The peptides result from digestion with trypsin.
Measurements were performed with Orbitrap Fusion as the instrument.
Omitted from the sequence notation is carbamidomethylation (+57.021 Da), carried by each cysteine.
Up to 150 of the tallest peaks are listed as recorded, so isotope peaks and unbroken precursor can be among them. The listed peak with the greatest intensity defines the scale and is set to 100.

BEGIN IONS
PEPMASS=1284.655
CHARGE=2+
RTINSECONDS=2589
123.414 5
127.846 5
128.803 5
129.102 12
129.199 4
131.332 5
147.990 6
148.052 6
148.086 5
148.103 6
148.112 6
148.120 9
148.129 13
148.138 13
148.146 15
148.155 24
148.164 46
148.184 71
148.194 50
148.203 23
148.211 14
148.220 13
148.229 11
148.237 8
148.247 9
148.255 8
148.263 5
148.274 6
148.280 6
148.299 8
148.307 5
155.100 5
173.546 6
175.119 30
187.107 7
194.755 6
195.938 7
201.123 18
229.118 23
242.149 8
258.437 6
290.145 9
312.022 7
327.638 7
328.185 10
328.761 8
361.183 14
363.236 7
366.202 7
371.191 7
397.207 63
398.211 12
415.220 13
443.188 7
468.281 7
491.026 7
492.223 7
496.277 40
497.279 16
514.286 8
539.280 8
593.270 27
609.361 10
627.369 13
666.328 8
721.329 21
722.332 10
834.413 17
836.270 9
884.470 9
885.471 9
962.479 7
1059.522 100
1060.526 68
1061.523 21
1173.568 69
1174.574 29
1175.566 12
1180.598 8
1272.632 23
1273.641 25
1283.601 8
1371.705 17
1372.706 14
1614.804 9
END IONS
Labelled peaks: 1059.522 = y9; 1173.568 = y10; 1060.526 = y9 isotope; 397.207 = b4-H2O; 496.277 = b5-H2O; 175.119 = y1; 1174.574 = y10 isotope; 593.270 = y5; 1273.641 = y11 isotope; 1272.632 = y11; 229.118 = b2; 1061.523 = y9 2nd isotope; 721.329 = y6; 201.123 = a2; 1371.705 = y12; 834.413 = y7; 497.279 = b5-H2O isotope; 361.183 = y3; 1372.706 = y12 isotope; 415.220 = b4; 627.369 = b6; 398.211 = b4-H2O isotope; 722.332 = y6 isotope; 328.185 = b3; 609.361 = b6-H2O; 884.470 = b8; 885.471 = b8 isotope; 290.145 = y2; 242.149 = int. LQ; 514.286 = b5; 492.223 = y4; 962.479 = y8; 371.191 = int. LQE; 443.188 = int. QEAN; 187.107 = int. VS
Sequence: DLVSVLQEANQVVNPQLQTMADR
Confidence: almost certain
Cleavages seen: 18 of 22
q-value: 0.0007
Residues whose order the peaks leave open: D1-L2, Q7-E8, A9-Q11